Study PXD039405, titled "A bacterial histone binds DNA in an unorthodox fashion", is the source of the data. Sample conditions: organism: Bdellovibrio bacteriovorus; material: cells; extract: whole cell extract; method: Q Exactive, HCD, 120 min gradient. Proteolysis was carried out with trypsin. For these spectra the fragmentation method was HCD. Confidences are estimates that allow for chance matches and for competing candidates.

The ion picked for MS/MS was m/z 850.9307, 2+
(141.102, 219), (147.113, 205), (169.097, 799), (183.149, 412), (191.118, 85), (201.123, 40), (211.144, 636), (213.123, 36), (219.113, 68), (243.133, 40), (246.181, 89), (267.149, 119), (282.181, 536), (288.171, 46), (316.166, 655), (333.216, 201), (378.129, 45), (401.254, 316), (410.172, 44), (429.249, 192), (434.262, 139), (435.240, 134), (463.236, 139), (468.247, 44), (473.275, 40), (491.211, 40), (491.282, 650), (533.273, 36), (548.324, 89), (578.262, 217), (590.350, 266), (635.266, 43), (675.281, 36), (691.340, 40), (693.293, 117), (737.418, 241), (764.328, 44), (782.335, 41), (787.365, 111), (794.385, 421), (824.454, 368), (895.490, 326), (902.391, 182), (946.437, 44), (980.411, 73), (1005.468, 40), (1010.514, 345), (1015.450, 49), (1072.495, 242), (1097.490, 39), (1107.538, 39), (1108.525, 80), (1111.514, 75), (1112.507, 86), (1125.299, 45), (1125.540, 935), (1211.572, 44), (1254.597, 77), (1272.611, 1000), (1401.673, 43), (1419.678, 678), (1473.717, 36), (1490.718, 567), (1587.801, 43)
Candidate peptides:
1) LPAFFDDASFVGTSVK (secure)
Modifications: none; Molecular formula: C80H117N17O24; Calculated mass: 1699.8457 Da; Error: +0.7 ppm; Intensity explained: 86%; Bonds covered: 15 of 15; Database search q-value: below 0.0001; Observed mass: 1699.847 Da
Explained peaks:
(141.102, 219) <int PA-CO>, (147.113, 205) <y1>, (169.097, 799) <int PA>, (183.149, 412) <a2>, (191.118, 85) <int AF-CO>, (201.123, 40) <?>, (211.144, 636) <b2>, (213.123, 36) <?>, (219.113, 68) <int AF>, (243.133, 40) <?>, (246.181, 89) <y2>, (267.149, 119) <?>, (282.181, 536) <b3>, (288.171, 46) <?>, (316.166, 655) <int PAF>, (333.216, 201) <y3>, (378.129, 45) <int FDD>, (401.254, 316) <a4>, (410.172, 44) <int FFD>, (429.249, 192) <b4>, (434.262, 139) <y4>, (435.240, 134) <?>, (463.236, 139) <int PAFF>, (468.247, 44) <?>, (473.275, 40) <y5-H2O>, (491.211, 40) <?>, (491.282, 650) <y5>, (533.273, 36) <?>, (548.324, 89) <?>, (578.262, 217) <int PAFFD>, (590.350, 266) <y6>, (635.266, 43) <?>, (675.281, 36) <?>, (691.340, 40) <b6>, (693.293, 117) <?>, (737.418, 241) <y7>, (764.328, 44) <?>, (782.335, 41) <?>, (787.365, 111) <?>, (794.385, 421) <y15²⁺>, (824.454, 368) <y8>, (895.490, 326) <y9>, (902.391, 182) <?>, (946.437, 44) <b9-H2O>, (980.411, 73) <?>, (1005.468, 40) <?>, (1010.514, 345) <y10>, (1015.450, 49) <?>, (1072.495, 242) <?>, (1097.490, 39) <?>, (1107.538, 39) <y11-H2O>, (1108.525, 80) <y11-NH3>, (1111.514, 75) <b10>, (1112.507, 86) <b10 isotope>, (1125.299, 45) <?>, (1125.540, 935) <y11>, (1211.572, 44) <?>, (1254.597, 77) <y12-H2O>, (1272.611, 1000) <y12>, (1401.673, 43) <y13-H2O>, (1419.678, 678) <y13>, (1473.717, 36) <?>, (1490.718, 567) <y14>, (1587.801, 43) <?>
Probably co-isolated: ISFNAGETNASTSSLGIDGFDFSSK, charge 3, m/z 851.40; its peaks: b2 201.12, y4 468.25, b5 533.27, y7 787.37, y8 902.39, b10 1005.47, y10 1072.50